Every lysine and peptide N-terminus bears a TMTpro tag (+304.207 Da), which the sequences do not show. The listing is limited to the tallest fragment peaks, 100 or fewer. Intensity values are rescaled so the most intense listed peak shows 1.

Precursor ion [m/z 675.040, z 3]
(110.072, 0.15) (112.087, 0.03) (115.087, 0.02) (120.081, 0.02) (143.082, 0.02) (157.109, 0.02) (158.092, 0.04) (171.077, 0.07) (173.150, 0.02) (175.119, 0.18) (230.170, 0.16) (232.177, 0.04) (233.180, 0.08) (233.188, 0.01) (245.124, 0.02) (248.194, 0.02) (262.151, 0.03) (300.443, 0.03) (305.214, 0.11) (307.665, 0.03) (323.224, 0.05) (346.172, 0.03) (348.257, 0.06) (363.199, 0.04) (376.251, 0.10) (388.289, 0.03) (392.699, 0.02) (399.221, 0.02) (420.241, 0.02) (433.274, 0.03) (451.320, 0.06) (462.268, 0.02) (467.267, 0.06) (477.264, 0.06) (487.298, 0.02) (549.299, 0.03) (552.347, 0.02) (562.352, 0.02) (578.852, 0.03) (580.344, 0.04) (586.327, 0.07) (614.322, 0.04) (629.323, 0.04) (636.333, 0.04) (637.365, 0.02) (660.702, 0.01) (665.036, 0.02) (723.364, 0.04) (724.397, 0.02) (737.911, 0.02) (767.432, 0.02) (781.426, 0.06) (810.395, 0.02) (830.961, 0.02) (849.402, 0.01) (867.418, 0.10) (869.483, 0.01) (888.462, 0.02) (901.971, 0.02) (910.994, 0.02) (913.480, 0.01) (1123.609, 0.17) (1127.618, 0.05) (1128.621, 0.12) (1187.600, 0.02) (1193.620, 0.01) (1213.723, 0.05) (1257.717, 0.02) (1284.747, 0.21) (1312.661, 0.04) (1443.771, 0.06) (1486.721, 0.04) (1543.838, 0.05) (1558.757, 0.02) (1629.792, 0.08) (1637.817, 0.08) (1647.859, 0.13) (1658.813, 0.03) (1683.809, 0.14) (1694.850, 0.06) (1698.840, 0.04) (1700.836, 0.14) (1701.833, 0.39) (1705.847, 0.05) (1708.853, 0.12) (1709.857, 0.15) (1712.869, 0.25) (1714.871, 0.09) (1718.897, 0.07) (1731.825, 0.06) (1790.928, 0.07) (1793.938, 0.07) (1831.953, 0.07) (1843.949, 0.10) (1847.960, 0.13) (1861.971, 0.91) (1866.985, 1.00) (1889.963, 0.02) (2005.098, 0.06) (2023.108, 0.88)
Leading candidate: AGFGSKGSSSSVTSR
Confidence: secure, 99%
Mods: only the fixed ones
Chemical formula: C73[13C]14H145N21[15N]4O29
Calculated monoisotopic mass: 2022.0991 Da
Explained intensity: 28%
Protein match: Desmin (DES, P17661)
Location: 38-52
Species: Homo sapiens
Neutral mass: 2022.098 Da
Stretches of unproven order: none
Annotated peaks:
ion	m/z
parent	2023.108
y1	175.119
y14	1647.859
cleaved tag	305.214
y9	867.418
b1	376.251
b11++	781.426
y12	1443.771
a1	348.257
b7	1213.723
b11-H2O	1543.838
y6	636.333
y7	723.364
y3	363.199
b3	580.344
y1-NH3	158.092
y3-NH3	346.172
b6++	578.852
y2	262.151
immonium R-NH3	112.087
y5	549.299
b2	433.274
b12++	830.961
y2-NH3	245.124
b4	637.365
a3	552.347
y8	810.395
y4	462.268
immonium F	120.081
b5	724.397
y1-H2O	157.109
b10++	737.911
y9-H2O	849.402

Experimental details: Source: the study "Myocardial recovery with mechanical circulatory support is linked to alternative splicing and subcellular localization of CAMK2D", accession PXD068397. Sampled organism(s): Homo sapiens. Enzyme used for proteolysis: trypsin. Acquisition instrument: Q Exactive HF-X. Multiply charged fragments may be listed at their singly charged m/z, since the data were charge-deconvoluted.